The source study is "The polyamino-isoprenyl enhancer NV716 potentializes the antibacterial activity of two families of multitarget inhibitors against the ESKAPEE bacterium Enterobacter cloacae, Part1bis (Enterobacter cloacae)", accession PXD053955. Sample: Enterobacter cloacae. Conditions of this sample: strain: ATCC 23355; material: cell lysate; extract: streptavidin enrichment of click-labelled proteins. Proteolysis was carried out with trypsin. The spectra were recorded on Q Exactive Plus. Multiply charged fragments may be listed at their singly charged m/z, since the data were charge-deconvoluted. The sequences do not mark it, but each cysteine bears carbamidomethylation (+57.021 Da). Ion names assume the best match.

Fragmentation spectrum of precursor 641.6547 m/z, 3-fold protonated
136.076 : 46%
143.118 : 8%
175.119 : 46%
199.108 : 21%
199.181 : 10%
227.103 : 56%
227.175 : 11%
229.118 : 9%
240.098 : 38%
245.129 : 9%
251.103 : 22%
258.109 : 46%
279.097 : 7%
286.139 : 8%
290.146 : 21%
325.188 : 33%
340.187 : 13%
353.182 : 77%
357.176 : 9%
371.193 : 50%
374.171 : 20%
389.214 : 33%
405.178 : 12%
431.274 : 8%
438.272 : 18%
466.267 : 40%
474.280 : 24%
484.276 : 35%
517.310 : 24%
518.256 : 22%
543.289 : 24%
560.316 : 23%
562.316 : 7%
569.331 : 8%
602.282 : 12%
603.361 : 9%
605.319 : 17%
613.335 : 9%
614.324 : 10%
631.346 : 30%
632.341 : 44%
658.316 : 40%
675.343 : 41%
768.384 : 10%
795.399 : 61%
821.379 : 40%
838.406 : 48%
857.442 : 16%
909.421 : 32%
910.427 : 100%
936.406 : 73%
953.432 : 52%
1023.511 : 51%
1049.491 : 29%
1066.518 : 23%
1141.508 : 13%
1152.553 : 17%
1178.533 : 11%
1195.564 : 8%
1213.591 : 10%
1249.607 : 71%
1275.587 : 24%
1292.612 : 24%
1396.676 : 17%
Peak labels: [(175.119, "y1 +R"), (290.146, "y2 +D"), (389.214, "y3 +V"), (560.316, "y4 +K[Carbamyl]"), (675.343, "y5 +D"), (838.406, "y6 +Y"), (953.432, "y7 +D"), (1066.518, "y8 +I"), (1195.564, "y9 +E"), (1292.612, "y10 +P"), (518.256, "y12 3+ +IF"), (258.109, "b2 +EQ"), (371.193, "b3 +I"), (484.276, "b4 +I"), (631.346, "b5 +F"), (857.442, "b7 +PE"), (543.289, "y4-NH3"), (658.316, "y5-NH3"), (821.379, "y6-NH3"), (936.406, "y7-NH3"), (1049.491, "y8-NH3"), (1178.533, "y9-NH3"), (1275.587, "y10-NH3"), (240.098, "b2-H2O"), (353.182, "b3-H2O"), (466.267, "b4-H2O"), (613.335, "b5-H2O"), (614.324, "b5-NH3"), (199.108, "int PE-CO"), (199.181, "int II-CO"), (227.103, "int PE"), (227.175, "int II"), (229.118, "int ID"), (245.129, "int FP"), (251.103, "int DY-CO"), (279.097, "int DY"), (340.187, "int PEI"), (374.171, "int FPE"), (136.076, "imm Y")]
Candidate sequences:
1) EQIIFPEIDYDK[Carbamyl]VDR, 0.90
Theoretical neutral mass: 1921.9422 Da | Intensity explained: 65% | Bonds covered: 13 of 14 | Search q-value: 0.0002